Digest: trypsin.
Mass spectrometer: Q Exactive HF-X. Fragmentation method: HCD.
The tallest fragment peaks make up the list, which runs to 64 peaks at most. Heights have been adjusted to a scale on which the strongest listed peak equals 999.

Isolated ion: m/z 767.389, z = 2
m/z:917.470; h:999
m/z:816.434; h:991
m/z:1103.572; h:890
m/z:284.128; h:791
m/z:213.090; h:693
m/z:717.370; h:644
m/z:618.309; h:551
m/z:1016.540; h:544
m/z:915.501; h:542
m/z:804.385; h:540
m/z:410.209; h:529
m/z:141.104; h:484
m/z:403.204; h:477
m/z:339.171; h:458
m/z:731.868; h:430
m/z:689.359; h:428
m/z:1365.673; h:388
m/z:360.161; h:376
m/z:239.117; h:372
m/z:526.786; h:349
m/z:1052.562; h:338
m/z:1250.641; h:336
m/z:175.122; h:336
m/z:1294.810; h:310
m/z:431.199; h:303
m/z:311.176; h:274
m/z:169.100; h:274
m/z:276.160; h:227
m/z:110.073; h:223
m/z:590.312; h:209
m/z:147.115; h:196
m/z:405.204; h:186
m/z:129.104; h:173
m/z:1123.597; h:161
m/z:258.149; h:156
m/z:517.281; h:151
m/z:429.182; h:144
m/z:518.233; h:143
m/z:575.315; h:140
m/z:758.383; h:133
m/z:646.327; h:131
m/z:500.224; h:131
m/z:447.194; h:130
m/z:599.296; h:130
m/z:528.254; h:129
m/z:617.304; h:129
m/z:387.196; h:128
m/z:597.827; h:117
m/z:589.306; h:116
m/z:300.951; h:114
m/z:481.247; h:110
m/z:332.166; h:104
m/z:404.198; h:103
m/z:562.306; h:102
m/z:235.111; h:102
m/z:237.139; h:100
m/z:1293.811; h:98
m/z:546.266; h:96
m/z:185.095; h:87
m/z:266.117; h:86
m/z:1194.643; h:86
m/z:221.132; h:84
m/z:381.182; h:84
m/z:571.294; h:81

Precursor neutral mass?
Neutral mass = 2 × (m/z − 1.00728) = 1532.763 Da.

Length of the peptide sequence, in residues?
14 residues in total.

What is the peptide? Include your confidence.
APDFSVLDNGLEEK
Confidence: 99%

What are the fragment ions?
y8	917.470
y10	1103.572
b3	284.128
int(PD)	213.090
y9	1016.540
y7	804.385
a2	141.104
a4	403.204
y13(2+)	731.868
y6	689.359
y12	1365.673
int(PDF)	360.161
y11	1250.641
b4	431.199
b2	169.100
y2	276.160
y1	147.115
y3	405.204
y1-H2O	129.104
y2-H2O	258.149
b5	518.233
y5	575.315
p-H2O(2+)	758.383
b5-H2O	500.224
int(PDFS)	447.194
b6-H2O	599.296
b6	617.304
y3-H2O	387.196
a6	589.306
int(FS)	235.111
int(PDFSV)	546.266
int(PD-CO)	185.095
b3-H2O	266.117

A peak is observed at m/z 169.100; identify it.
The identity of the m/z 169.100 peak is b2: the first 2 residues (AP), charge 1+.

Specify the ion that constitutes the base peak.
m/z 917.470: y8, the last 8 residues (LDNGLEEK), charge 1+.

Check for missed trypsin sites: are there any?
The peptide contains none.